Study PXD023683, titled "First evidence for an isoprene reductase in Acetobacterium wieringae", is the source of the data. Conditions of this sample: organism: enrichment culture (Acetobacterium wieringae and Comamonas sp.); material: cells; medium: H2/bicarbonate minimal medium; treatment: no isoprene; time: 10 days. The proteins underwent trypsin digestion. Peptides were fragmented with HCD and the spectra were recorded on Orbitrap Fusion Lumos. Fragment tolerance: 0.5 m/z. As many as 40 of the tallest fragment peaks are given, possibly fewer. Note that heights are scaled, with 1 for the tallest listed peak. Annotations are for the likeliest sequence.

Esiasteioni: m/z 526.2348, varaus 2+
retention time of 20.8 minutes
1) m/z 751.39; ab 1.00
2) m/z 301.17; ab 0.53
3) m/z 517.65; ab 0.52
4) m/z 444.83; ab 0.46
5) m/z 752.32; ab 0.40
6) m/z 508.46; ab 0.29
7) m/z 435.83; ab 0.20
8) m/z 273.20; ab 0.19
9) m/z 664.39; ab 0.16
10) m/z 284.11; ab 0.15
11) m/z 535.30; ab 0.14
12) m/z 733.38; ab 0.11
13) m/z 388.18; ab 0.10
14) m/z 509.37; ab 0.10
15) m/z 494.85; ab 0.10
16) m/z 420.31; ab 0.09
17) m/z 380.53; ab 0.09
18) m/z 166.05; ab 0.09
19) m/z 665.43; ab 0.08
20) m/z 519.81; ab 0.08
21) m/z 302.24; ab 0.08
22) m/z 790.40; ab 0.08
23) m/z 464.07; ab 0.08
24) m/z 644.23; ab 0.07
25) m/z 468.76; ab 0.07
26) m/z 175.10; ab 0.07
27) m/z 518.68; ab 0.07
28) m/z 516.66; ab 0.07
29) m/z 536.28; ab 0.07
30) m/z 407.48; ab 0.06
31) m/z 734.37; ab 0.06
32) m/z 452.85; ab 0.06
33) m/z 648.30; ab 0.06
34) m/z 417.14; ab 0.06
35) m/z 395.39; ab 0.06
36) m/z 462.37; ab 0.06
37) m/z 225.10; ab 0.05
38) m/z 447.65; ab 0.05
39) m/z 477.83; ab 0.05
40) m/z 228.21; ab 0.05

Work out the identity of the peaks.
- y1 +R, 175.10
- y5, 535.30
- y6 +E, 664.39
- y7 +S, 751.39
- y8++ +H, 444.83
- b2 +YH, 301.17
- b3 +S, 388.18
- b7, 790.40
- y7-H2O, 733.38
- y8-H2O++, 435.83
- b2-NH3, 284.11
- a2, 273.20
- prec-H2O++, 517.65
- y5 iso1, 536.28
- y6 iso1, 665.43
- y7 iso1, 752.32

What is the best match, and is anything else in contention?
YHSEAMASR
Conf.: almost certain, 99%

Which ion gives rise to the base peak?
The annotation at m/z 751.39 is y7, which stands for the last 7 residues (SEAMASR), charge 1+.